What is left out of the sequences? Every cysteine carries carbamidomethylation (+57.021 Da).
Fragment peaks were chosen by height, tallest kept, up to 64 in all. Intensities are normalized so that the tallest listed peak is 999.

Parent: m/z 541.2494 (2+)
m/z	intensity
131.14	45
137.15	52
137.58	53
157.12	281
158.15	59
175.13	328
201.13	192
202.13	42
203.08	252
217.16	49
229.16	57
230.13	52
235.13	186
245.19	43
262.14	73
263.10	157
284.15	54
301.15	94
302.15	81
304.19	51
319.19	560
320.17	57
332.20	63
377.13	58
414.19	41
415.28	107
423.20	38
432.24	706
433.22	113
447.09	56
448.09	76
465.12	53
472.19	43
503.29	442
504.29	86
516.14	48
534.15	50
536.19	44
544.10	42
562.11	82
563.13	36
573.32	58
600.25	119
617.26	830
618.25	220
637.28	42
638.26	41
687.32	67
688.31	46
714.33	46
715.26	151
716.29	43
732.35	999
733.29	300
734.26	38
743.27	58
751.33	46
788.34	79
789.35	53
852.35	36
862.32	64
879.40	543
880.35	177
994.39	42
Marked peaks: {"157.12": "y1-H2O", "175.13": "y1", "203.08": "b2", "245.19": "y2-NH3", "262.14": "y2", "301.15": "y3-H2O", "319.19": "y3", "332.20": "b3-H2O", "414.19": "y4-H2O", "415.28": "y4-NH3", "432.24": "y4", "433.22": "y4 13C", "447.09": "b4-H2O", "465.12": "b4", "503.29": "y5", "504.29": "y5 13C", "562.11": "b5-NH3", "563.13": "b5-NH3 13C", "600.25": "y6-NH3", "617.26": "y6", "618.25": "y6 13C", "714.33": "y7-H2O", "715.26": "y7-NH3", "716.29": "y7-NH3 13C", "732.35": "y7", "733.29": "y7 13C", "862.32": "y8-NH3", "879.40": "y8", "880.35": "y8 13C", "994.39": "y9"}
Assignment: SDFDNALGSR, 99%
Chemical formula: C44H68N14O18 | Theoretical neutral mass: 1080.4836 Da | Error: +0.6 ppm | Backbone bonds with an ion: 9 of 9 | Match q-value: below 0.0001 | Protein: SPFH domain, Band 7 family protein (Tery_1873, Q114E5) | Protein positions: 150-159 | Protein's organism: Trichodesmium erythraeum | Neutral mass: 1080.484 Da

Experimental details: The origin of the sample is Trichodesmium erythraeum IMS101. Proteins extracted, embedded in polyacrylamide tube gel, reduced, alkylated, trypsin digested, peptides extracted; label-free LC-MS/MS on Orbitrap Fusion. Conditions of this sample: strain: IMS101. Protease for the digest: trypsin. Instrument: Orbitrap Fusion. Expect fragment mass errors of up to 0.5 m/z.